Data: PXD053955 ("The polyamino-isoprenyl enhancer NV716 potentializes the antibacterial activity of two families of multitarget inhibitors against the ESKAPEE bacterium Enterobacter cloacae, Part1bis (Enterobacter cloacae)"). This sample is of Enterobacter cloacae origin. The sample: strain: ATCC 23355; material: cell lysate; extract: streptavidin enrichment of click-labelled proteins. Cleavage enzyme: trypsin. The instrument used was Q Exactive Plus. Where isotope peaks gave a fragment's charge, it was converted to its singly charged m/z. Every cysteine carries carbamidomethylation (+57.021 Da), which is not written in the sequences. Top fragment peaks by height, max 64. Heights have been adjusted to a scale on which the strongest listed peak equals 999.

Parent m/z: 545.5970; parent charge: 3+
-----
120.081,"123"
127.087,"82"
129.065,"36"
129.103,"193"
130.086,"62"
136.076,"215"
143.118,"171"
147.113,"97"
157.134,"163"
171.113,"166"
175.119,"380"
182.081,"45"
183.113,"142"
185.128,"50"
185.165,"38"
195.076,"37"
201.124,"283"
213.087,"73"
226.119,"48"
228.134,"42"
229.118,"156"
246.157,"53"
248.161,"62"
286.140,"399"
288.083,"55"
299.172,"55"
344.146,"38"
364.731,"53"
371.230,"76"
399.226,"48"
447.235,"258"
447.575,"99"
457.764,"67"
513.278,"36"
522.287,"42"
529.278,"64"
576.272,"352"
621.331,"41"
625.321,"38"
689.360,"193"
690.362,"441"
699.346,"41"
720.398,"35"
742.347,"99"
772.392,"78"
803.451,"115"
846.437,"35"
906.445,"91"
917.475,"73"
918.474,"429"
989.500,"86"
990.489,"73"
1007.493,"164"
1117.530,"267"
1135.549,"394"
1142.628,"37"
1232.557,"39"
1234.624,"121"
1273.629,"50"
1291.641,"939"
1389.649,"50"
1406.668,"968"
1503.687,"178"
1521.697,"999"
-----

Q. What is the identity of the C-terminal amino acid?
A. It is arginine (R).

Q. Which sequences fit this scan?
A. LDDGVQTFPDRTDR
Chance of being right: 0.99

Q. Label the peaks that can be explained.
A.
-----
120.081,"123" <imm F>
127.087,"82" <?>
129.065,"36" <?>
129.103,"193" <?>
130.086,"62" <?>
136.076,"215" <?>
143.118,"171" <?>
147.113,"97" <?>
157.134,"163" <?>
171.113,"166" <?>
175.119,"380" <y1>
182.081,"45" <?>
183.113,"142" <?>
185.128,"50" <?>
185.165,"38" <?>
195.076,"37" <?>
201.124,"283" <a2>
213.087,"73" <internal PD>
226.119,"48" <?>
228.134,"42" <internal VQ>
229.118,"156" <b2>
246.157,"53" <?>
248.161,"62" <?>
286.140,"399" <?>
288.083,"55" <internal DDG>
299.172,"55" <?>
344.146,"38" <b3>
364.731,"53" <?>
371.230,"76" <?>
399.226,"48" <?>
447.235,"258" <?>
447.575,"99" <?>
457.764,"67" <?>
513.278,"36" <?>
522.287,"42" <?>
529.278,"64" <?>
576.272,"352" <?>
621.331,"41" <?>
625.321,"38" <?>
689.360,"193" <?>
690.362,"441" <?>
699.346,"41" <?>
720.398,"35" <?>
742.347,"99" <y6-NH3>
772.392,"78" <?>
803.451,"115" <?>
846.437,"35" <?>
906.445,"91" <y7>
917.475,"73" <?>
918.474,"429" <?>
989.500,"86" <?>
990.489,"73" <?>
1007.493,"164" <y8>
1117.530,"267" <?>
1135.549,"394" <y9>
1142.628,"37" <?>
1232.557,"39" <?>
1234.624,"121" <y10>
1273.629,"50" <y11-H2O>
1291.641,"939" <y11>
1389.649,"50" <y12-NH3>
1406.668,"968" <y12>
1503.687,"178" <y13-H2O>
1521.697,"999" <y13>
-----

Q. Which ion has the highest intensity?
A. m/z: 1521.697 | Ion: y13 | Description: the last 13 residues (DDGVQTFPDRTDR), charge 1+